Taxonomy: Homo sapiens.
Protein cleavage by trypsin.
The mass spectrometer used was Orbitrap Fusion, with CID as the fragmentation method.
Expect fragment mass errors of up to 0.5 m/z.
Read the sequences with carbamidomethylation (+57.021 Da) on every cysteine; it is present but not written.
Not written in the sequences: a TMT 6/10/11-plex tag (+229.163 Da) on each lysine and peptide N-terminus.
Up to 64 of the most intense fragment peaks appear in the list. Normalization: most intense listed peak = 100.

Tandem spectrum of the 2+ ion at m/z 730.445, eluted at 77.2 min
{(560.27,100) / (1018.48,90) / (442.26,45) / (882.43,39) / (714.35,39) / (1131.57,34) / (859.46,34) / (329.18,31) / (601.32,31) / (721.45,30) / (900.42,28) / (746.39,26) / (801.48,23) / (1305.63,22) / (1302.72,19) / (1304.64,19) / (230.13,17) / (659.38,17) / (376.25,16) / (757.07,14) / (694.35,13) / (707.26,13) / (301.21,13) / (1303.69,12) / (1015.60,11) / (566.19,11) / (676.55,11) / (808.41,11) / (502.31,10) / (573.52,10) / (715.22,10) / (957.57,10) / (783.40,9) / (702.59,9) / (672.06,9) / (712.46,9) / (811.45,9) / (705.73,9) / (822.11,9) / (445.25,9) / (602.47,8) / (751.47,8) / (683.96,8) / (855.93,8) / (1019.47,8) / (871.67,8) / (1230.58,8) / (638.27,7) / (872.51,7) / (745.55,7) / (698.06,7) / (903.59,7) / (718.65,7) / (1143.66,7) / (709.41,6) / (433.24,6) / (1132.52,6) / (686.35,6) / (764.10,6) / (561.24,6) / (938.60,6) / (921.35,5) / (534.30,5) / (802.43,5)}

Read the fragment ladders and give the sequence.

The precursor ion (m/z 730.445, charge 2+) has a neutral mass of 1458.875 Da.

We read the y series from the C-terminus, starting from water plus a proton (19.018):
y1 376.25: +357.23 = K(+229.16)
y3 560.27: +184.02 = a gap (could be A + L/I, or P + S, in either order)
y4 659.38: +99.11 = V
y5 746.39: +87.01 = S
y6 859.46: +113.07 = L/I
y? 1015.60: +156.14 = a gap (could be R, or G + V, in either order)
y? 1143.66: +128.06 = a gap (could be Q, or A + G, in either order)
Subtracting the last y ion from MH+: 316.22 = S with the terminal +229.16

Take a proton (1.007) as the start and read the b series from the N-terminus:
b? 445.25: +444.24 = a gap (could be N + T, or Q + S, after taking off the terminal +229.16, in either order)
b? 502.31: +57.06 = G
b? 601.32: +99.01 = V
b? 714.35: +113.03 = L/I
b? 801.48: +87.13 = S
b? 900.42: +98.94 = V
MH+ minus water minus the last b ion: 541.45 = residues left unassigned

These steps get as far as S[128.06 Da]GVLSV[184.02 Da]K, leaving the gaps open. Read L as L or I.

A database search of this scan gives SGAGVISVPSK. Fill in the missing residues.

128.06 = GA (calculated 128.059)
184.02 = PS (calculated 184.085)
Its calculated mass is 1458.881 Da, and the precursor gives 1458.875.

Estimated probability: 0.99
What each peak is:
m/z 376.25: y1
m/z 445.25: b3
m/z 502.31: b4
m/z 560.27: y3
m/z 561.24: y3+i
m/z 601.32: b5
m/z 602.47: b5+i
m/z 659.38: y4
m/z 686.35: a6
m/z 714.35: b6
m/z 715.22: b6+i
m/z 721.45: p-H2O^2
m/z 746.39: y5
m/z 783.40: b7-H2O
m/z 801.48: b7
m/z 802.43: b7+i
m/z 859.46: y6
m/z 882.43: b8-H2O
m/z 900.42: b8
m/z 1015.60: y8
m/z 1143.66: y10